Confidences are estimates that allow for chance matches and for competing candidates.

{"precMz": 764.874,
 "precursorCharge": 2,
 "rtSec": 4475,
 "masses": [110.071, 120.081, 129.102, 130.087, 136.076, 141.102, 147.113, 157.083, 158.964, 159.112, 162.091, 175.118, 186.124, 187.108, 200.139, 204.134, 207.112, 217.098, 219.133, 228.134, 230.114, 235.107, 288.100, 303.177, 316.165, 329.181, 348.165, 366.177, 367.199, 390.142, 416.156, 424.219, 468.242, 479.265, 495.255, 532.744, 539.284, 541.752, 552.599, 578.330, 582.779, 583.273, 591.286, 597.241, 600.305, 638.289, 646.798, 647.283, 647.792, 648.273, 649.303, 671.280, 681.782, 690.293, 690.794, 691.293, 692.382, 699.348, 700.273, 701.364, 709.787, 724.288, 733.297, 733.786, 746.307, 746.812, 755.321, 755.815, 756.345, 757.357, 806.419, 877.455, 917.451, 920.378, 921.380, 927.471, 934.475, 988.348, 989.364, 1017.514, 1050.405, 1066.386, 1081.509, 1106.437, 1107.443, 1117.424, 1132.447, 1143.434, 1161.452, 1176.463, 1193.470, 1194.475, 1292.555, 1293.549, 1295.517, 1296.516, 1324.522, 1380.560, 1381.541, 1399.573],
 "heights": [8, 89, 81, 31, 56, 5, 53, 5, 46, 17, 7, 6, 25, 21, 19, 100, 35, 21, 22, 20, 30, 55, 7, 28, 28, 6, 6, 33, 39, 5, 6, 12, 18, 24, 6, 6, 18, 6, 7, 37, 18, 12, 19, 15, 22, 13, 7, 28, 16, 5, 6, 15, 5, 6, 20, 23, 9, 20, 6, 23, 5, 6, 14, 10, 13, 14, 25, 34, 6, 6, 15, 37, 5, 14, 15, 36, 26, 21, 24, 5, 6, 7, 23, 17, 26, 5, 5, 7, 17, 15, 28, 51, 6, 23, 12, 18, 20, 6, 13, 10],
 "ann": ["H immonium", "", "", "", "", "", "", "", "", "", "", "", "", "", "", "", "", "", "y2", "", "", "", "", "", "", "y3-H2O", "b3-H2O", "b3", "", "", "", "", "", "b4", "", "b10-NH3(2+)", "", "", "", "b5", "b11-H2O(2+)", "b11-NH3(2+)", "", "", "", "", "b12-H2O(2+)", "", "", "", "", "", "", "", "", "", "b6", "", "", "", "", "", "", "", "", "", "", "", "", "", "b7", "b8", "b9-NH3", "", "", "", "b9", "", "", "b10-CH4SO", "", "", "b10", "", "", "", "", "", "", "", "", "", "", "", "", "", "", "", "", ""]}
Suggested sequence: LDHLVNNAGM[Oxidation]TQIS
Certainty: 0.90
Intensity explained: 15% | From protein: 11-beta-hydroxysteroid dehydrogenase 1A (HSD1, P0DKC5) | Residues: 126-139 | Species: Arabidopsis thaliana | Order taken from the database: L1-H3, T11-Q12, I13-S14

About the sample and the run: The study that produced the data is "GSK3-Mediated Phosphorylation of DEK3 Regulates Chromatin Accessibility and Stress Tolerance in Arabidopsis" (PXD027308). Sample source (organism): Arabidopsis thaliana. Conditions of this sample: material: seedling nuclei; time: 10 days old; genotype: DEK3 T313D-GFP (phospho-mimic); treatment: GFP immunoprecipitation; extract: anti-GFP pull-down of cross-linked nuclear extract. The proteins were cleaved with trypsin. Run on Q Exactive, fragmented with HCD.